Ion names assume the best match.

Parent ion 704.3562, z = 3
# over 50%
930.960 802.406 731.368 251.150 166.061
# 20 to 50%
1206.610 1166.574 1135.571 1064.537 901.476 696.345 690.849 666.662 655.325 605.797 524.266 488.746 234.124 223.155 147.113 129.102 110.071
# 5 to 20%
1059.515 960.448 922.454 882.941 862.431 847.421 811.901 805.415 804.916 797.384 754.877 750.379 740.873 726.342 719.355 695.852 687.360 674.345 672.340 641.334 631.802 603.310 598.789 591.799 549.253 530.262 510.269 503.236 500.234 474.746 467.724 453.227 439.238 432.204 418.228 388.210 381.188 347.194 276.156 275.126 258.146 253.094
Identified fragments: 251.15 -> b2 | 802.41 -> y9 | 930.96 -> y18(2+) | 731.37 -> y8 | 655.33 -> b11(2+) | 605.80 -> b10(2+) | 901.48 -> y10 | 110.07 -> imm(H) | 1135.57 -> y12 | 1064.54 -> y11 | 488.75 -> b8(2+) | 1206.61 -> y13 | 524.27 -> b9(2+) | 223.16 -> a2 | 129.10 -> y1-H2O | 690.85 -> b12(2+) | 666.66 -> y19(3+) | 147.11 -> y1 | 388.21 -> b3 | 811.90 -> b15(2+) | 862.43 -> y17(2+) | 750.38 -> b6-H2O | 347.19 -> y3 | 418.23 -> y4 | 453.23 -> b7(2+) | 754.88 -> b14(2+) | 503.24 -> b4 | 805.42 -> y16(2+) 13C | 672.34 -> y14(2+) | 847.42 -> b16(2+) | 603.31 -> y6 | 922.45 -> y18-NH3(2+) | 740.87 -> y15(2+) | 804.92 -> y16(2+) | 258.15 -> y2-H2O | 381.19 -> int HDK | 674.35 -> y7 | 276.16 -> y2 | 882.94 -> b17(2+) | 253.09 -> int HD | 275.13 -> int HH | 719.36 -> b13(2+)
Top hit: IHHDKHHAAYVAGANAAAEK
How sure: 99%
Elemental formula: C92H139N31O27 | Mass error: +0.5 ppm | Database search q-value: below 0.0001 | From protein: Superoxide dismutase (Amuc_1592, B2ULM5) | Species: Akkermansia muciniphila | Order not shown by the fragments: none

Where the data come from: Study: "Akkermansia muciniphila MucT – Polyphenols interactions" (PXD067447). The sample was prepared from Akkermansia muciniphila ATCC BAA-835. The sample: strain: MucT (ATCC BAA-835); material: cells; medium: basal medium; treatment: vehicle control; time: 21 h. The enzyme used for digestion was trypsin. Instrument used: Orbitrap Exploris 480. Fragmentation used: HCD.